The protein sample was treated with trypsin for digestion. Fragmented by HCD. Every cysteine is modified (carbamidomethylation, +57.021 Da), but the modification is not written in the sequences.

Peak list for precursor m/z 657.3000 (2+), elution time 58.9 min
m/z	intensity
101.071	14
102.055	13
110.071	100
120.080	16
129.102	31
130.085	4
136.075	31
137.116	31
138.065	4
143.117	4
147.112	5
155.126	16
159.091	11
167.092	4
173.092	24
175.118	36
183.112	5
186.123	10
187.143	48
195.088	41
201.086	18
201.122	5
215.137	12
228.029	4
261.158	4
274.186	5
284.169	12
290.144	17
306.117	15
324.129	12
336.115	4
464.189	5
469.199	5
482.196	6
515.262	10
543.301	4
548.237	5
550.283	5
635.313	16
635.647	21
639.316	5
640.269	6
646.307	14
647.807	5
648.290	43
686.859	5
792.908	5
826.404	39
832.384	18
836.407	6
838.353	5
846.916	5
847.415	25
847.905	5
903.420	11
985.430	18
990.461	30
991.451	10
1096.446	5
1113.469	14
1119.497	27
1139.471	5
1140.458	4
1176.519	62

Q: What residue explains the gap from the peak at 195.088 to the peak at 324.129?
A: The distance between the peaks is 129.041, which fits the residue mass of glutamate (E), 129.043.

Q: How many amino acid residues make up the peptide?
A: Peptide length = 11 residues.

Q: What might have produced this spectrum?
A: HGESAWNLEN[Deamidated]R, probability 90%

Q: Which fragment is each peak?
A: immonium E at 102.06, immonium H at 110.07, immonium W at 159.09, a(2) at 167.09, y(1) at 175.12, b(2) at 195.09, y(2) at 290.14, b(3)-H2O at 306.12, b(3) at 324.13, b(5)-H2O at 464.19, b(5) at 482.20, y(5) at 646.31, p-H2O++ at 648.29, y(6) at 832.38, y(7) at 903.42, y(8) at 990.46, y(9) at 1119.50, b(10) at 1139.47, y(10) at 1176.52

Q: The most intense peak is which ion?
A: Peak at m/z 110.071, assigned immonium H: the immonium ion of histidine.